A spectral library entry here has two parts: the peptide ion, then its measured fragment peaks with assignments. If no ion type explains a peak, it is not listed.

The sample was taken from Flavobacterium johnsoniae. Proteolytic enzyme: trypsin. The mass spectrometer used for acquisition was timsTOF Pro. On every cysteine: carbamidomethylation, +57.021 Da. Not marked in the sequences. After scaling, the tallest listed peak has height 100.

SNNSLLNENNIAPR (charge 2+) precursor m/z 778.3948
272.168 30 y(2)
299.093 20 b(3)-NH3
343.207 37 y(3)
375.159 14 a(4)
386.126 22 b(4)-NH3
403.155 10 b(4)
456.291 21 y(4)
471.218 12 int LNEN
498.228 29 b(5)-H2O
516.243 16 b(5)
611.305 14 b(6)-H2O
612.333 9 y(11)-NH3²⁺
629.332 14 b(6)
684.380 48 y(6)
743.365 25 b(7)
813.422 37 y(7)
927.469 100 y(8)
1040.545 35 y(9)
1041.546 43 y(9) 13C
1153.633 26 y(10)
1154.632 33 y(10) 13C
1354.705 35 y(12)
Probability: 0.99

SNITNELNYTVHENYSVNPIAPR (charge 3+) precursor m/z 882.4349
287.172 6 a(3)
315.167 11 b(3)
334.196 10 y(6)²⁺
343.205 10 y(3)
399.190 8 b(4)-NH3
416.209 18 b(4)
642.265 8 b(6)-NH3
659.305 6 b(6)
667.393 18 y(6)
755.366 16 b(7)-NH3
766.453 11 y(7)
772.385 13 b(7)
1046.989 6 b(18)²⁺
1058.523 6 y(18)²⁺
1166.076 59 y(20)²⁺
1166.577 100 y(20)²⁺ 13C
1222.607 8 y(21)²⁺
1242.604 8 y(11)-NH3
1759.859 31 y(15)
1873.925 40 y(16)
2230.104 47 y(19)
Probability: 0.99

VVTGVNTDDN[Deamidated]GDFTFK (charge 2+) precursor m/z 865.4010
258.144 2 int VTG
300.192 7 b(3)
329.218 3 a(4)
339.202 5 b(4)-H2O
357.213 20 b(4)
372.188 2 int TGVN
395.231 7 y(3)
428.289 8 a(5)
438.274 2 b(5)-H2O
456.281 24 b(5)
542.297 7 y(4)
553.289 3 b(6)-NH3
570.324 12 b(6)
653.361 3 b(7)-H2O
657.319 3 y(5)
671.376 2 b(7)
714.348 5 y(6)
768.384 2 b(8)-H2O
786.395 3 b(8)
829.369 10 y(7)
901.426 3 b(9)
944.397 9 y(8)
1059.423 23 y(9)
1160.476 13 y(10)
1188.512 2 b(12)
1256.504 6 y(11)-H2O
1274.519 14 y(11)
1355.558 3 y(12)-H2O
1373.591 1 y(12)
1413.594 3 y(13)-NH3
1430.611 17 y(13)
1513.639 17 y(14)-H2O
1531.656 79 y(14)
1612.709 5 y(15)-H2O
1630.732 4 y(15)
1729.795 100 precursor
Probability: 0.99